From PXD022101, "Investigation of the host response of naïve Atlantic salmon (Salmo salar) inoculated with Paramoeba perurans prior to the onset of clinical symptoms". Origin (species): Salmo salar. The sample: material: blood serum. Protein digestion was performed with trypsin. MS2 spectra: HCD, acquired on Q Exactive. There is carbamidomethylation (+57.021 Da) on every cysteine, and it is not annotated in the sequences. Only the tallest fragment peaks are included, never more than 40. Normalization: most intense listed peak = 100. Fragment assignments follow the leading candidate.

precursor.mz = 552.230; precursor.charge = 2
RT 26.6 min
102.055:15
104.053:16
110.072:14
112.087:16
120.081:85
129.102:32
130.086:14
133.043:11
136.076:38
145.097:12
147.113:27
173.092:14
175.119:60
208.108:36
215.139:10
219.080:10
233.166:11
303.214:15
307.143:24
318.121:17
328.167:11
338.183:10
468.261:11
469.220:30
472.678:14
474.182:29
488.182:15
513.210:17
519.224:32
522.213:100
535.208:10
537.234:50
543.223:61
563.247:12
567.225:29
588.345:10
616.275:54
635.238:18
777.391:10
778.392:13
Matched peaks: 175.12 is y1 +R, 338.18 is y2 +Y, 469.22 is y3 +M, 474.18 is y7^2+, 635.24 is b6, 567.23 is y4-NH3, 129.10 is a2, 543.22 is precursor-H2O^2+, 104.05 is immonium M, 112.09 is immonium R-NH3, 136.08 is immonium Y
Shortlist:
1) VGPEVDMYR with a calcium ion in place of two protons (+37.947 Da) (unlocalised), probability 90%